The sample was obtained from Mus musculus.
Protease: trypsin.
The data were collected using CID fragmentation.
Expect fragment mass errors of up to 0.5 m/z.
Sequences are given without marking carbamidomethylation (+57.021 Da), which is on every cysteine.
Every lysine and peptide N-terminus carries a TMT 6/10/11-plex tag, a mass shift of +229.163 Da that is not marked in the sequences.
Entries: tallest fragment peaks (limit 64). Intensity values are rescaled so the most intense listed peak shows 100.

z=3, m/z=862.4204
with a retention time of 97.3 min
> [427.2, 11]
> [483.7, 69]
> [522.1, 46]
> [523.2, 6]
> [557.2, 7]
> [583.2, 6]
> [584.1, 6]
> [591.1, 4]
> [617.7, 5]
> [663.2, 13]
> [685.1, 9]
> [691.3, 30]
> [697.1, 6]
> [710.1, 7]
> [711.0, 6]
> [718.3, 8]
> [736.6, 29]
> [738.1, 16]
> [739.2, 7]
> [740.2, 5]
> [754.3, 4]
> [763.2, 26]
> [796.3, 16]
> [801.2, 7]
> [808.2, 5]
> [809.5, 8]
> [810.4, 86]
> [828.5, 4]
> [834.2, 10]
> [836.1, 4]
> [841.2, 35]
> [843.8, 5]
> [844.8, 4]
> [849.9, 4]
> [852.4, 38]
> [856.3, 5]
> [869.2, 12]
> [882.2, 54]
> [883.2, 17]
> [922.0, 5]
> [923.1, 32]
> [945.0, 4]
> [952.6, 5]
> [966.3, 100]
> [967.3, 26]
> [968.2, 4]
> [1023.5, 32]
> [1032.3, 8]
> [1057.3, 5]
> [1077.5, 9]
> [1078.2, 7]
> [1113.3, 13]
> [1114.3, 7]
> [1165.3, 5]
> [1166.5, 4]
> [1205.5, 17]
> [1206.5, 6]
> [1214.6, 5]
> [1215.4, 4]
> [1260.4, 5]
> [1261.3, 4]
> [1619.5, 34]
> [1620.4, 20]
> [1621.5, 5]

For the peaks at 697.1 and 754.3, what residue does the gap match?
Gap: 57.2 | Match: glycine (G) | Residue mass: 57.0

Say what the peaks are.
m/z 966.3: y8
m/z 810.4: b11++
m/z 483.7: y8++
m/z 882.2: b6
m/z 522.1: y4
m/z 852.4: y13++
m/z 1619.5: b11
m/z 1023.5: b15-H2O++
m/z 736.6: b10++
m/z 967.3: y8 isotope
m/z 1620.4: b11 isotope
m/z 883.2: b6 isotope
m/z 663.2: b9++
m/z 1113.3: y9
m/z 869.2: y7
m/z 685.1: y5
m/z 1032.3: b15++
m/z 1114.3: y9 isotope
m/z 557.2: y9++
m/z 801.2: b11-H2O++
m/z 523.2: y4 isotope
m/z 697.1: b4
m/z 584.1: b3
m/z 1260.4: y10
m/z 1165.3: b8
m/z 856.3: prec-H2O+++
m/z 754.3: b5
m/z 1166.5: b8 isotope
m/z 945.0: y15++
m/z 1261.3: y10 isotope

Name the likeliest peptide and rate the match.
EPQIGQPWCFFPPSYPSYR
Match confidence: confident

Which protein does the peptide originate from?
Lysosomal alpha-glucosidase (Gaa, P70699), residues 119 to 137.